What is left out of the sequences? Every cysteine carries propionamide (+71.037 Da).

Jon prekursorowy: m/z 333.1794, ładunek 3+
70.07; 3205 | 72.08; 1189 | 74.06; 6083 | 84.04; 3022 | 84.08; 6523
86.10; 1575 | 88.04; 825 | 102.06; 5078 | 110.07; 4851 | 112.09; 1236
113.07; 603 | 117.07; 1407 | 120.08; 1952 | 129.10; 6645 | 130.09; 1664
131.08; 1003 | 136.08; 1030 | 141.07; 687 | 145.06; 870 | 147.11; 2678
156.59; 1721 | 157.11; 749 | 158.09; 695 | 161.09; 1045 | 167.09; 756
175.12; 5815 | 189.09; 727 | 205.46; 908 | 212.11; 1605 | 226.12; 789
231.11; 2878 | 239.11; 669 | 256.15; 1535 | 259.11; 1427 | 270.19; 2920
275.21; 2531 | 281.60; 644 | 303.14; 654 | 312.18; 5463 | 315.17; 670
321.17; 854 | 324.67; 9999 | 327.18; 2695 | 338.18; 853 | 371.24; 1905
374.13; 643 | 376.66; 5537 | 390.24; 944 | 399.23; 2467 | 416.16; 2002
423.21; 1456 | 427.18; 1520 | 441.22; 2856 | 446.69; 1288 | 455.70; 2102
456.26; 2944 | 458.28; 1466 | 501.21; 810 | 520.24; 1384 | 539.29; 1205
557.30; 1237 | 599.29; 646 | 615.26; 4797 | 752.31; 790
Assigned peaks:
m/z 74.06: imm. T
m/z 84.04: imm. E-H2O
m/z 86.10: imm. L/I
m/z 102.06: imm. E
m/z 110.07: imm. H
m/z 112.09: imm. R-NH3
m/z 156.59: y2++
m/z 157.11: y1-H2O
m/z 158.09: y1-NH3
m/z 175.12: y1
m/z 212.11: y3-H2O++
m/z 270.19: b2
m/z 312.18: y2
m/z 327.18: precursor-H2O+++
m/z 371.24: a3
m/z 399.23: b3
m/z 423.21: y3-H2O
m/z 441.22: y3
m/z 456.26: b4
m/z 539.29: b5-H2O
m/z 557.30: b5
m/z 599.29: y5
Match: RLEGTEHR (confidence 0.99)
Mods: none | Chemical formula: C40H68N16O14 | Precursor mass error: +6.3 ppm | Cleavages seen: 6 of 7 | Protein match: Probable ATP-dependent RNA helicase DDX10 (DDX10, Q13206) | Residues: 565-572 | Neutral mass: 996.516 Da

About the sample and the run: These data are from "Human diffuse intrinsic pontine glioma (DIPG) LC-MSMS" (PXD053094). Sampled organism(s): Homo sapiens. Sample details: material: anti-Flag immunoprecipitate from whole-cell lysate; extract: Flag affinity pull-down, SDS-PAGE gel bands. Peptides were generated by digestion with trypsin. These are HCD spectra acquired on Q Exactive HF.